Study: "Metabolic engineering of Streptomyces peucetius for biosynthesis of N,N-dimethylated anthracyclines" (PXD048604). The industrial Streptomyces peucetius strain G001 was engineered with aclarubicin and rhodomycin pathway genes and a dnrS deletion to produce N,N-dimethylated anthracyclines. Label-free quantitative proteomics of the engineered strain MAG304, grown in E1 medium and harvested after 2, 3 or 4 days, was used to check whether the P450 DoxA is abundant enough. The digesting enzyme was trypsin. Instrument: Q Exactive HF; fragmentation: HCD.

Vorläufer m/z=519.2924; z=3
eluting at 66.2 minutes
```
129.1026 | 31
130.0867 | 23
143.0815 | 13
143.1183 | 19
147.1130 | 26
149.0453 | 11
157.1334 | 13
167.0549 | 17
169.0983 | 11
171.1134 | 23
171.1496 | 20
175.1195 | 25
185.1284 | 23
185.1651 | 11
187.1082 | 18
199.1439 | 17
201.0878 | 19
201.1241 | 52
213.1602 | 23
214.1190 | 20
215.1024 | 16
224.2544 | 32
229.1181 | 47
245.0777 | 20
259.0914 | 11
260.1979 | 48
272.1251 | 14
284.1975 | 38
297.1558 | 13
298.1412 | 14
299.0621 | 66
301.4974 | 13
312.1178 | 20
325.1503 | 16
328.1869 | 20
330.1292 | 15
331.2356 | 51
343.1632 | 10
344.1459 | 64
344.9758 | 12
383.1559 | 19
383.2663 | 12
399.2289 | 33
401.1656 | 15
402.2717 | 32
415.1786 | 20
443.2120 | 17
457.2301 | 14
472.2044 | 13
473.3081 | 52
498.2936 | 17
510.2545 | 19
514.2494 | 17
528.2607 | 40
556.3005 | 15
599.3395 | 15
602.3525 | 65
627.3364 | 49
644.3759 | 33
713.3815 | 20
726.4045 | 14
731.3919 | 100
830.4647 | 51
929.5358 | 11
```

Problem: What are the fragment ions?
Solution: {"147.1130": "y(1) +K", "260.1979": "y(2) +L", "331.2356": "y(3) +A", "402.2717": "y(4) +A", "473.3081": "y(5) +A", "602.3525": "y(6) +E", "731.3919": "y(7) +E", "830.4647": "y(8) +V", "929.5358": "y(9) +V", "229.1181": "b(2) +VE", "344.1459": "b(3) +D", "443.2120": "b(4) +V", "556.3005": "b(5) +L", "627.3364": "b(6) +A", "726.4045": "b(7) +V", "129.1026": "y(1)-H2O", "130.0867": "y(1)-NH3", "713.3815": "y(7)-H2O", "201.1241": "a(2)", "599.3395": "a(6)", "143.0815": "int. AA", "143.1183": "int. AV-CO", "157.1334": "int. LA-CO", "171.1134": "int. AV", "171.1496": "int. VV-CO", "185.1284": "int. LA", "185.1651": "int. VL-CO", "187.1082": "int. DV-CO", "199.1439": "int. VV", "201.0878": "int. EA", "213.1602": "int. VL", "214.1190": "int. AAA", "215.1024": "int. DV", "245.0777": "int. ED", "259.0914": "int. EE", "272.1251": "int. EAA", "284.1975": "int. VLA", "312.1178": "int. EEA-H2O", "328.1869": "int. DVL", "330.1292": "int. EEA", "343.1632": "int. EAAA", "383.2663": "int. VLAV", "401.1656": "int. EEAA", "457.2301": "int. EDVL"}

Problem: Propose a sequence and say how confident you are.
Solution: VEDVLAVVEEAAALK
Confidence: high

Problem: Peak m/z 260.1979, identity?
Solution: Peak m/z 260.1979 -> y(2): the last 2 residues (LK), charge 1+.